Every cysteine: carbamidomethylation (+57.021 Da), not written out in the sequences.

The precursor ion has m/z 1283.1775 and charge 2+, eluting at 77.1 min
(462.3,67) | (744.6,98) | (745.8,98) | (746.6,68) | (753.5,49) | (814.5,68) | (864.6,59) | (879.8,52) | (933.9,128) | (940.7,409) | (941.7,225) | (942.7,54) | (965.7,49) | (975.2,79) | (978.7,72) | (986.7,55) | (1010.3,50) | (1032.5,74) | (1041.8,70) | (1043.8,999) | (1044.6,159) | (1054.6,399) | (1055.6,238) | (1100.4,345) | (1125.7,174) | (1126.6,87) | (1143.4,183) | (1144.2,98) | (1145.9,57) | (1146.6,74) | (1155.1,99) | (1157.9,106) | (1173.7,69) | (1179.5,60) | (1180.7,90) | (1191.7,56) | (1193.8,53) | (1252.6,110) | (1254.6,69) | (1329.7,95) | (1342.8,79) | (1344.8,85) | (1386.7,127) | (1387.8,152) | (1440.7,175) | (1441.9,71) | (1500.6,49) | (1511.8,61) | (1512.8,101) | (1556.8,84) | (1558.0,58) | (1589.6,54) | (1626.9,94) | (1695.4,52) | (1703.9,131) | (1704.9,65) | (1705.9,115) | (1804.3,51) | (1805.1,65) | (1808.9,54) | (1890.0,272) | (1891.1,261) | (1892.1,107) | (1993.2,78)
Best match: (pyro)-QPASLPVSVM(ox)GLNFANPVGLAAGLDK [90%]
Calculated monoisotopic mass: 2564.3309 Da | Precursor mass error: +3.7 ppm | Cleavages seen: 10 of 25
Assigned peaks: 462.3 is b5-H2O; 744.6 is y8; 940.7 is y10; 941.7 is y10 M+1; 1043.8 is y21++; 1054.6 is y11; 1055.6 is y11 M+1; 1100.4 is y22++; 1125.7 is y12; 1126.6 is y12 M+1; 1386.7 is y14; 1440.7 is b14; 1441.9 is b14 M+1; 1511.8 is b15; 1556.8 is y16; 1558.0 is y16 M+1; 1703.9 is y17; 1705.9 is b17-NH3; 1890.0 is y19; 1891.1 is y19 M+1

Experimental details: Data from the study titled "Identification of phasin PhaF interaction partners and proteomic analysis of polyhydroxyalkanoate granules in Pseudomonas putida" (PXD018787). Source organism: Pseudomonas putida KT2440. The study identifies proteins interacting with the PHA granule phasin PhaF in Pseudomonas putida KT2440 by His6-PhaF pull-down compared with no-bait controls on Ni-Sepharose. Separately, the PHA granule-associated proteome was determined using granules isolated by glycerol or sucrose gradient methods from cells grown under nitrogen-limited, PHA-accumulating conditions. Conditions of this sample: strain: KT2440; material: PHA granules; medium: M63 nitrogen-limited minimal medium with 15 mM sodium octanoate; time: 24 hours; extract: sucrose gradient granule isolation. Digestion was done with trypsin. Tandem mass spectra were obtained on LTQ Orbitrap Velos by means of CID fragmentation. Fragment tolerance: 0.5 m/z.